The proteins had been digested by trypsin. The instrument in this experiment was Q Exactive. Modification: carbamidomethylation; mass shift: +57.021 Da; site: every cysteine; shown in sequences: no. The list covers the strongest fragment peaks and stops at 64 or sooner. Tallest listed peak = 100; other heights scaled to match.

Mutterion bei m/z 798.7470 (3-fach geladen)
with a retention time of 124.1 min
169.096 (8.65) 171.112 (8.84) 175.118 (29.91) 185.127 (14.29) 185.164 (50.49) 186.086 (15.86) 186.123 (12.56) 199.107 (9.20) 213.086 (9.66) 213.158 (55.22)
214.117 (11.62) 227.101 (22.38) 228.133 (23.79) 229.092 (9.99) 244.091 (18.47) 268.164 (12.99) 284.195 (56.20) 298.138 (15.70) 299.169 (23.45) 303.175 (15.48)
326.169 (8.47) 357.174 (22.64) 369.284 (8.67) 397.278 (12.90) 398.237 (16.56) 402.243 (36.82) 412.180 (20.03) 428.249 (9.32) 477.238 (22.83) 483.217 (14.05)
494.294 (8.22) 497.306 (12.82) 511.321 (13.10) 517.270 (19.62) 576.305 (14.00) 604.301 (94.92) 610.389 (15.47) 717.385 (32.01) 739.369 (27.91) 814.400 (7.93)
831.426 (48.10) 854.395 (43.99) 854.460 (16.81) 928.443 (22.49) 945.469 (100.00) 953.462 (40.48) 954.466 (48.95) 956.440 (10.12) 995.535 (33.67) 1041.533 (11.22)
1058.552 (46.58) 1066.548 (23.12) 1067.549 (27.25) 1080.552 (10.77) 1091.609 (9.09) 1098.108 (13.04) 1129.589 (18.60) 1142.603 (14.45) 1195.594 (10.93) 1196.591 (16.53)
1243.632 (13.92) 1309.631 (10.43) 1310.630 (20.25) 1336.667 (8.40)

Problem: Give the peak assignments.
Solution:
175.118 y1
185.127 internal IA
185.164 a2
186.086 internal AN
186.123 internal NV-CO
199.107 internal PE-CO
213.086 internal DP
213.158 b2
214.117 internal NV
227.101 internal PE
228.133 internal IN
229.092 internal NN
284.195 b3
298.138 internal PEA
299.169 internal AIN
303.175 y2
369.284 a4
397.278 b4
398.237 internal AINV
402.243 y3
412.180 internal PEAN
483.217 internal PEANA
494.294 b5-NH3
511.321 b5
517.270 y4
604.301 y5
610.389 b6
717.385 y6
814.400 y7-NH3
831.426 y7
854.460 b8
928.443 y8-NH3
945.469 y8
1041.533 y9-NH3
1058.552 y9
1080.552 b10
1129.589 y10
1243.632 y11
1336.667 b13

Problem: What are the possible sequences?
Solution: VIAINVEDPEANALNNISDVQR [0.99]

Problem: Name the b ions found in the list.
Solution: b2, b3, b4, b5, b6, b8, b10 and b13.

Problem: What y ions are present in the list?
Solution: y1, y2, y3, y4, y5, y6, y7, y8, y9, y10 and y11.